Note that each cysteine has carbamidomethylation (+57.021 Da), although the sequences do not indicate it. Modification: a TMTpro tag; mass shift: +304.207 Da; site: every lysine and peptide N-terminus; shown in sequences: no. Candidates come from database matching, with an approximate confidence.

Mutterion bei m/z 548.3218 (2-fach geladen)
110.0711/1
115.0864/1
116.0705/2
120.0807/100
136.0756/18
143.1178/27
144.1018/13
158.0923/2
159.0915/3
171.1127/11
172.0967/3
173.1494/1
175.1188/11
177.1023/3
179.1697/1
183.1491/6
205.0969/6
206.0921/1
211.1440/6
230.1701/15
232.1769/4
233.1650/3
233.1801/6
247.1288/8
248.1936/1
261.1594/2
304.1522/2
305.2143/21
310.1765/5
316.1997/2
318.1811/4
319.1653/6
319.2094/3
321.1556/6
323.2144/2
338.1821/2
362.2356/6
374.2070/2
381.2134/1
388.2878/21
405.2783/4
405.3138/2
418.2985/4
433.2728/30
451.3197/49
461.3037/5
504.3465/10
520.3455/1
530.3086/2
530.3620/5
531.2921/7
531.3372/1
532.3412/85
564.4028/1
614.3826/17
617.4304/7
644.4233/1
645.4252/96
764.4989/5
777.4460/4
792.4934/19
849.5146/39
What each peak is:
- 247.1288: y2
- 304.1522: y3
- 362.2356: b1
- 433.2728: b2
- 532.3412: b3
- 645.4252: b4
- 792.4934: b5
- 849.5146: b6
- 405.2783: a2
- 504.3465: a3
- 617.4304: a4
- 764.4989: a5
- 143.1178: internal AV-CO
- 171.1127: internal AV
- 177.1023: internal FG-CO
- 205.0969: internal FG
- 233.1650: internal LF-CO
- 261.1594: internal LF
- 318.1811: internal LFG
- 120.0807: Imm-F
- 305.2143: whole tag
ID: GAVLFGLD
Certainty: 98%
Mods: only the fixed ones
Calculated monoisotopic mass: 1094.6297 Da
Intensity explained: 66%
Bonds covered: 6 of 7
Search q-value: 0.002
Protein: Heat shock 70 kDa protein 12A (Hspa12a, A0A8I6A691)
Measured neutral mass: 1094.629 Da
Cleavage: one end was not made by the enzyme

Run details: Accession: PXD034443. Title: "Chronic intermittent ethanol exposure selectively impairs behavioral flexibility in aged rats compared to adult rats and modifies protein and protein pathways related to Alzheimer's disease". The biological material was derived from Rattus norvegicus. Proteolytic enzyme: trypsin. Acquired on Q Exactive HF.